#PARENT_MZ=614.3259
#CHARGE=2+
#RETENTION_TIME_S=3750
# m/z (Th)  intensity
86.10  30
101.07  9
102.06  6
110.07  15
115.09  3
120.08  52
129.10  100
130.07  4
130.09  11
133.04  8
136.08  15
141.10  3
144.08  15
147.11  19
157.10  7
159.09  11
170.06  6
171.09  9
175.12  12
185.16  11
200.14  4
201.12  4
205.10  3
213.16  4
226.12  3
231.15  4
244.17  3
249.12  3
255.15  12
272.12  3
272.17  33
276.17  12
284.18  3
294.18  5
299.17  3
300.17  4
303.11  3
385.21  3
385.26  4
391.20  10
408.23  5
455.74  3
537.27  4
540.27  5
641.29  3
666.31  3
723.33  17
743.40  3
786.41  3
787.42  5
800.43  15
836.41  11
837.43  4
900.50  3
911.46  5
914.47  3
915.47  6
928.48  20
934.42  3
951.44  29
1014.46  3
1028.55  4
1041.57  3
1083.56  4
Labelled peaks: 175.12: y1, 272.17: y2, 385.26: y3, 743.40: y6, 800.43: y7, 928.48: y8, 1041.57: y9, 300.17: b2, 255.15: y2-NH3, 911.46: y8-NH3, 455.74: y8-H2O(2+), 299.17: LQG internal, 385.21: QE[Methyl]L internal, 86.10: L/I immonium, 101.07: Q immonium, 159.09: W immonium
Best hit: WLQGSQE[Methyl]LPR
Conf.: 85%
Next best: n/a
Modifications: methylation on E7
Molecular formula: C55H86N16O16
Monoisotopic mass: 1226.6408 Da
Precursor error: -2.9 ppm
Share of listed intensity explained: 27%
Bonds covered: 7 of 9
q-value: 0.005
Precursor neutral mass: 1226.637 Da
Stretches of unproven order: S5-E7

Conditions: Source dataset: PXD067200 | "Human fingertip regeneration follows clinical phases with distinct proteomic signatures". The sample derives from Homo sapiens. Proteolysis was carried out with trypsin. Tandem mass spectra were obtained on Q Exactive HF.